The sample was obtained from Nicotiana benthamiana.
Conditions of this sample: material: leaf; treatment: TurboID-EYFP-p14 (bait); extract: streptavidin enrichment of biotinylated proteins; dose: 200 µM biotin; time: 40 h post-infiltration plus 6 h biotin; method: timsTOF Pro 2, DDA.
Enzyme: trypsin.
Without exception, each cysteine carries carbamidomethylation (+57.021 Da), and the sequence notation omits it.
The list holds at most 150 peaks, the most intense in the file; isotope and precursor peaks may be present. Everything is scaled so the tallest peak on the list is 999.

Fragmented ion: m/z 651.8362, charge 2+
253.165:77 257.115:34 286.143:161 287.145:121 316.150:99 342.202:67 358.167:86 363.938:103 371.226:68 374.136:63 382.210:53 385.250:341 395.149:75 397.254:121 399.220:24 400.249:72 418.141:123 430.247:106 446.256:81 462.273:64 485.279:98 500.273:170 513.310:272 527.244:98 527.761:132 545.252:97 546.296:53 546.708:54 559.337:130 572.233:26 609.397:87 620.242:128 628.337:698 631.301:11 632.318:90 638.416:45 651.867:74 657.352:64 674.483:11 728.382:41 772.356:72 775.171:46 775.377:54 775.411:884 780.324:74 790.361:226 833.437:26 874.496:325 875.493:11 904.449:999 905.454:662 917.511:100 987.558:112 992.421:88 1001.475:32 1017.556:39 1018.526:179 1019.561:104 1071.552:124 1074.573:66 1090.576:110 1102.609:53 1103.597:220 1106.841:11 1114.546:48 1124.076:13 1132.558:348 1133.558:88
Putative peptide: GLDLEFDQPLR (prob. 99%)
Mods: none; Theoretical neutral mass: 1301.6616 Da; Mass error: -2.9 ppm; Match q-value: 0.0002; Stretches of unproven order: G1-L2, P9-R11
Interpreted peaks:
- 286.143: b3
- 342.202: internal LDL
- 371.226: a4
- 385.250: y3
- 399.220: b4
- 500.273: y8-H2O^2
- 513.310: y4
- 628.337: y5
- 772.356: b7-H2O
- 775.411: y6
- 790.361: b7
- 904.449: y7
- 905.454: y7 isotope
- 1017.556: y8
- 1114.546: y9-H2O
- 1132.558: y9
- 1133.558: y9 isotope